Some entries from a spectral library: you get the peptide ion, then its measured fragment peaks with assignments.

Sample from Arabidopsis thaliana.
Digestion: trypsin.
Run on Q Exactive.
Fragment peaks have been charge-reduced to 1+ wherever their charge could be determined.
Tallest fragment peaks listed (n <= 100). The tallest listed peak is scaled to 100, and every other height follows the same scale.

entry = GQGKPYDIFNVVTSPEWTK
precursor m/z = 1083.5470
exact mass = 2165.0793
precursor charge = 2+
mass;height (%);Annotation
129.1015;8;y1-H2O
186.1227;19;
227.1007;1;
243.1074;2;b3
248.1600;1;y2
297.1547;1;
319.1384;3;
329.8719;1;
336.1645;8;
353.1911;2;b4-H2O
354.1749;3;b4-NH3
371.2016;1;b4
376.2176;1;
409.1021;1;
434.2371;3;y3
489.2313;1;int. PYDI
493.0059;1;
603.3827;1;
619.1025;1;
646.9071;2;
660.3319;13;y5
739.0833;1;
746.3434;2;b7
747.3593;7;y6
825.9681;1;
841.4120;1;b8-H2O
848.4080;10;y7
898.9393;2;
931.7188;2;
947.4783;5;y8
991.5032;3;
1046.5363;2;y9
1066.5240;2;
1133.6433;1;
1307.6571;9;y11
1420.7355;5;y12
1795.8813;33;y15
2148.7007;2;
2149.0615;4;
2166.0747;100;p
END
Reliability: 0.99

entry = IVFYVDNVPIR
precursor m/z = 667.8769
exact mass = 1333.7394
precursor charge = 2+
mass;height (%);Annotation
120.0804;19;imm(F)
122.0807;1;
136.0751;11;imm(Y)
175.1183;7;y1
185.1640;47;a2
201.1226;5;
213.1588;38;b2
219.1479;3;int. VF-CO
229.1176;4;
235.1429;4;int. YV-CO
239.0936;1;
247.1426;4;int. VF
263.1377;1;int. YV
283.1427;26;int. FY-CO
285.0085;1;
299.1373;2;
311.1372;14;int. FY
315.2055;4;
324.1652;3;
329.1426;1;int. VDN
355.0682;1;
359.0257;17;
360.2265;11;b3
368.2276;9;y3-NH3
385.2541;25;y3
410.2059;7;int. VFY
413.2632;2;
484.3219;7;y4
495.2938;3;a4
523.2877;1;b4
560.3109;2;
591.2664;4;
591.5909;1;
598.3636;28;y5
653.6254;1;
713.3906;44;y6
795.4326;1;y7-NH3
812.4589;66;y7
975.5220;54;y8
1122.5894;100;y9
1221.6603;5;y10
1979.9102;7;
END
Reliability: 0.99

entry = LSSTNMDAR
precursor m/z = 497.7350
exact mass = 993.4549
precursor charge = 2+
mass;height (%);Annotation
120.0801;2;
125.1067;2;
128.1060;1;
129.0539;2;
129.0648;1;
129.1017;8;
130.0857;2;
136.0746;2;
139.0488;2;
146.3041;1;
147.1117;2;
148.1844;1;
155.0809;1;
155.1170;4;
159.0756;1;
168.2830;1;
171.0756;4;int. ST-H2O
173.1276;41;a2
175.0706;1;int. SS
175.1180;17;y1
183.1118;10;b2-H2O
189.0855;4;int. ST
199.5449;1;
201.1223;24;b2
203.0651;1;
213.9228;1;
215.1380;21;
229.1169;1;
234.3051;1;
243.1073;2;
243.1324;13;
246.1547;67;y2
270.1434;5;b3-H2O
298.1388;1;
304.1389;2;
313.1723;1;
322.2448;1;
344.1565;1;y3-NH3
353.1807;1;
361.1823;15;y3
371.1512;2;
377.1760;3;
379.6646;8;
380.1581;4;
456.7278;2;
465.4179;2;
473.8051;1;
475.1938;2;y4-NH3
479.8221;2;
492.2209;13;y4
508.2155;11;
588.3071;3;
589.2364;2;y5-NH3
606.2628;30;y5
623.2420;6;
625.3391;4;
630.2803;2;
683.4520;2;
707.3118;29;y6
752.2833;39;
762.9338;2;
763.8444;2;
776.3303;16;y7-H2O
794.3408;100;y7
845.3546;10;
861.3657;1;
863.3083;2;
881.3814;73;y8
END
Reliability: 0.99

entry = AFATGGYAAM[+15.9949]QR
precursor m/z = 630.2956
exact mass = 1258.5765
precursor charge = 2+
mass;height (%);Annotation
120.0801;40;imm(F)
120.0836;3;
124.0580;3;
124.1490;3;
124.7205;3;
129.1016;9;
136.0749;7;imm(Y)
138.5193;3;
145.0965;3;int. AT-CO
173.0910;7;int. AT
173.1275;5;
175.1181;12;y1
181.2908;4;
182.9379;4;
185.1272;4;
185.8513;4;
186.6472;3;
188.7026;3;
191.1167;83;a2
197.1271;3;
198.3150;3;
201.1219;15;
204.1331;6;
205.9745;4;
208.8643;4;
212.1018;4;
219.1115;89;b2
242.1494;4;
255.1435;4;
264.8752;4;
290.1481;14;b3
296.1585;7;
314.2055;10;
344.2361;4;
358.1725;10;
373.7178;5;
378.1765;5;y6++
383.5132;5;
400.5009;5;
430.2987;6;
450.2106;8;y3
457.2498;13;y4-CH4SO
464.1814;11;
465.1129;5;
466.2526;8;
512.2343;34;y10-H2O++
521.2456;13;y4
528.2859;9;y5-CH4SO
545.2593;5;
592.2831;55;y5
598.3028;18;
621.3055;13;
649.8480;9;
658.3025;10;
691.3468;11;y6-CH4SO
748.3700;28;y7-CH4SO
755.3461;9;y6
805.3890;59;y8-CH4SO
812.3676;30;y7
869.3887;100;y8
875.4078;8;
876.4099;12;
902.4238;37;
906.4384;44;y9-CH4SO
970.4384;53;y9
977.4734;24;y10-CH4SO
990.8754;7;
1041.4725;43;y10
1430.7340;35;
END
Reliability: 0.99